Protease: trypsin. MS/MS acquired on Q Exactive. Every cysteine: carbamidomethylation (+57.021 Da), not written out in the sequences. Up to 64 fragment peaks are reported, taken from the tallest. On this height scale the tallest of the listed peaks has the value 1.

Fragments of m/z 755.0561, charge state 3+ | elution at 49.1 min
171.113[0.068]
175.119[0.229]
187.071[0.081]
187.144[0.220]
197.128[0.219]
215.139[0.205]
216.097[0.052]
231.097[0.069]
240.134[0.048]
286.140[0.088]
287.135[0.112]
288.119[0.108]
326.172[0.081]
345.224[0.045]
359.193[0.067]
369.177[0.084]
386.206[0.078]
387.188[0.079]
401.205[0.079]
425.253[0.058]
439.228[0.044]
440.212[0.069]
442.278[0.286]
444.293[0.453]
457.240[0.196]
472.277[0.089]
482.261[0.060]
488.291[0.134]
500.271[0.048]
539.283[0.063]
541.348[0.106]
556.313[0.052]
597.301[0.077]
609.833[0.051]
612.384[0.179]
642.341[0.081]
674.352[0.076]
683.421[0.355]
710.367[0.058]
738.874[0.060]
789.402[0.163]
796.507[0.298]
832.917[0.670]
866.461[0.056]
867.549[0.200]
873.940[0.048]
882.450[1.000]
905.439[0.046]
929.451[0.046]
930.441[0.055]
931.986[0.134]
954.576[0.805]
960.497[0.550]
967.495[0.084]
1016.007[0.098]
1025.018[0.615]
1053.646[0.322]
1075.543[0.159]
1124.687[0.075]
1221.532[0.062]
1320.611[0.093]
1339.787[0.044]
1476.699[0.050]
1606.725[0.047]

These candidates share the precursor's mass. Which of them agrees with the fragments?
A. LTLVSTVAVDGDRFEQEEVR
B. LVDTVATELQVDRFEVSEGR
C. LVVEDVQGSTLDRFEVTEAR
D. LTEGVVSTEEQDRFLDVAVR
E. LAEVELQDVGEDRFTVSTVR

The answer is D, LTEGVVSTEEQDRFLDVAVR. Match counts for b and y ions: 5 for A, 4 for B, 2 for C, 17 for D and 2 for E.

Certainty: 99%
Labelled peaks:
m/z 175.119: y1
m/z 187.071: int. EG
m/z 187.144: a2
m/z 197.128: b2-H2O
m/z 215.139: b2
m/z 231.097: int. TE
m/z 286.140: int. EGV
m/z 288.119: int. TEG
m/z 326.172: b3-H2O
m/z 345.224: y3
m/z 387.188: int. TEGV
m/z 401.205: b4
m/z 444.293: y4
m/z 472.277: a5
m/z 482.261: b5-H2O
m/z 488.291: y8²⁺
m/z 500.271: b5
m/z 609.833: y10²⁺
m/z 674.352: y11²⁺
m/z 738.874: y12²⁺
m/z 789.402: y13²⁺
m/z 832.917: y14²⁺
m/z 873.940: y15-NH3²⁺
m/z 882.450: y15²⁺
m/z 931.986: y16²⁺
m/z 960.497: y17²⁺
m/z 1016.007: y18-H2O²⁺
m/z 1025.018: y18²⁺
m/z 1075.543: y19²⁺
Another precursor seems to contribute: AVTNAVSAIAAVPAVR [z=2] - b2 171.113, b4 386.206, y4 442.278, b5 457.240, y5 541.348, b6 556.313, y6 612.384, y7 683.421, y8 796.507, y10 954.576, y11 1053.646, y12 1124.687